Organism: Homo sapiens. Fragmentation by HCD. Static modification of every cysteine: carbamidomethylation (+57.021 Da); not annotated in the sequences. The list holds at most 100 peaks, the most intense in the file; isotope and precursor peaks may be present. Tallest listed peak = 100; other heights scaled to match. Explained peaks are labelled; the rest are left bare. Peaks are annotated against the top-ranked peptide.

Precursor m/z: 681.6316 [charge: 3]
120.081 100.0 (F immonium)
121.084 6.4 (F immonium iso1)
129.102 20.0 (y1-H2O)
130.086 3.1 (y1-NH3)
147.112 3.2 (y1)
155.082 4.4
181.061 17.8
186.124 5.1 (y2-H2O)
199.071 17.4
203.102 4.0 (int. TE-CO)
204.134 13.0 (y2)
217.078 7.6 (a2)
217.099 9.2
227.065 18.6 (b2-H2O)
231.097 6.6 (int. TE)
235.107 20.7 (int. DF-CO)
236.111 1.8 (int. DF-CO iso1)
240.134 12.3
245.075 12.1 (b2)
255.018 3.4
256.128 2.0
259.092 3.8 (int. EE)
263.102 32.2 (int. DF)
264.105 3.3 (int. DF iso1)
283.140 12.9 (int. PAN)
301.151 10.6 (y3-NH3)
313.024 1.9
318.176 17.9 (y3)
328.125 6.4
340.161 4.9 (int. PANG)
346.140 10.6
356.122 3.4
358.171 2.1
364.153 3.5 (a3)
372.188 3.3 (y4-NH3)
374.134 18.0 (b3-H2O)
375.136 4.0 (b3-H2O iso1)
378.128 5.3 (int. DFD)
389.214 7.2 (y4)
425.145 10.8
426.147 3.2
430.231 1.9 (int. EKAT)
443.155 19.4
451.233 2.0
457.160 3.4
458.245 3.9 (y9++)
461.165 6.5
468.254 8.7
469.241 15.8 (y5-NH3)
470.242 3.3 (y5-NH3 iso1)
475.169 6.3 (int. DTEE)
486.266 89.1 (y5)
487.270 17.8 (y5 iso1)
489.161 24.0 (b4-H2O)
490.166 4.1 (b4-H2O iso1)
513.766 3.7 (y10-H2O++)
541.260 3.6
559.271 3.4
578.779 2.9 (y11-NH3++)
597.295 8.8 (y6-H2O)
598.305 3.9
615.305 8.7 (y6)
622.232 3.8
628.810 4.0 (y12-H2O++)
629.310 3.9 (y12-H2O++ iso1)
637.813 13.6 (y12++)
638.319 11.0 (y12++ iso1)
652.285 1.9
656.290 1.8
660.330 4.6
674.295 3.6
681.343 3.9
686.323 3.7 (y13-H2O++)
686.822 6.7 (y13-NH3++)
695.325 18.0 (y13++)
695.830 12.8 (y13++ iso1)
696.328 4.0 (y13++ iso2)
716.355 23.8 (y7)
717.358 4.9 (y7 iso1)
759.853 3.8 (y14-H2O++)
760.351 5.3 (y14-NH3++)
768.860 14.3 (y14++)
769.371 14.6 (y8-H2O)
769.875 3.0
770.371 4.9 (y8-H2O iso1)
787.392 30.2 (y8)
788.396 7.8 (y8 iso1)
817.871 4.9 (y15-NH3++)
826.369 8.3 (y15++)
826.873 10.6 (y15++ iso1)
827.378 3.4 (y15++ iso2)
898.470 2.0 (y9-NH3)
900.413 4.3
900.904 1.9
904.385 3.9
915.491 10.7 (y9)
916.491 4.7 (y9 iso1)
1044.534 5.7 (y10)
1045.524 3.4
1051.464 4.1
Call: EDFDFDTEEKATEPANGK
Assignment confidence: near certain
Other contenders: n/a
Calculated mass: 2041.8753 Da
Precursor error: -1.1 ppm
Intensity explained: 80%
Cleavages seen: 15 of 17
Protein: Putative ankyrin repeat domain-containing protein 26-like protein (ANKRD26P1, Q6NSI1)
Location: 283-300
Taxon: Homo sapiens
Residues whose order the peaks leave open: E1-D2, T7-E8